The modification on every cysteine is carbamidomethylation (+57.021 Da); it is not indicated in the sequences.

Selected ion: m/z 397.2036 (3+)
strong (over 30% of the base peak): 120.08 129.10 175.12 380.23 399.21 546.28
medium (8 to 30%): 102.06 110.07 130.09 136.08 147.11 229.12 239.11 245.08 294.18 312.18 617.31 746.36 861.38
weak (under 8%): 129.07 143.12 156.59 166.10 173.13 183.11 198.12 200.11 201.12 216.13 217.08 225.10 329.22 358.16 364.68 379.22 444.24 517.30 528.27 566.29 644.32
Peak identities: 102.06 (imm. E); 110.07 (imm. H); 120.08 (imm. F); 156.59 (y2^2); 175.12 (y1); 198.12 (b2-H2O); 200.11 (y3^2); 201.12 (internal-LD-CO); 216.13 (b2); 217.08 (internal-DE-CO); 225.10 (internal-SH); 229.12 (internal-LD); 245.08 (internal-DE); 312.18 (y2); 329.22 (b3); 358.16 (internal-LDE); 364.68 (y6-H2O^2); 399.21 (y3); 444.24 (b4); 528.27 (y4-H2O); 546.28 (y4); 617.31 (y5); 644.32 (b6); 746.36 (y6); 861.38 (y7)
Proposed sequence: SKLDEAFSHR - 0.98
Mods: none
Error: +0.2 ppm
Matched intensity: 63%
Bond coverage: 8 of 9
Precursor neutral mass: 1188.589 Da
Residues whose order the peaks leave open: S1-K2

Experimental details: The proteins underwent trypsin digestion.